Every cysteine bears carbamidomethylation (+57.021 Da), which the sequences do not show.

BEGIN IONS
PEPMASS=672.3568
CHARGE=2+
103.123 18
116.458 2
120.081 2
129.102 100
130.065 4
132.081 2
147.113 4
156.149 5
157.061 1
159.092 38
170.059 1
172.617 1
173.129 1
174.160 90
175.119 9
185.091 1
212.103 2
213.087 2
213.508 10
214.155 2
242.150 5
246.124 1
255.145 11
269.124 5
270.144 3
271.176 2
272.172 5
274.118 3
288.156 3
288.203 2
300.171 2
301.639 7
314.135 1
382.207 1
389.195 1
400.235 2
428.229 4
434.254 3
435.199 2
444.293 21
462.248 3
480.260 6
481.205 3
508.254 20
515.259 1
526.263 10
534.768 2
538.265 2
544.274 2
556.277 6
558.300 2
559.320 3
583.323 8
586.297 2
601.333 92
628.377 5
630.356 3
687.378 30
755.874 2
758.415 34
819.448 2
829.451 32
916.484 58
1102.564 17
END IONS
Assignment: AGIWSAAGADGVIR (prob. 0.99)
Modifications: none | Mass error: -0.2 ppm | Explained intensity: 37% | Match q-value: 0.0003 | Order taken from the database: A1-I3, G11-V12
Explained peaks:
159.092	immonium W
175.119	y(1)
214.155	a(3)
242.150	b(3)
271.176	y(2)-17
288.203	y(2)
400.235	a(4)
428.229	b(4)
444.293	y(4)
515.259	b(5)
558.300	a(6)
559.320	y(5)
586.297	b(6)
630.356	y(6)
687.378	y(7)
758.415	y(8)
829.451	y(9)
916.484	y(10)
1102.564	y(11)

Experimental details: Protease used: trypsin. For these measurements the instrument was Q Exactive HF-X. Fragment peaks have been charge-reduced to 1+ wherever their charge could be determined.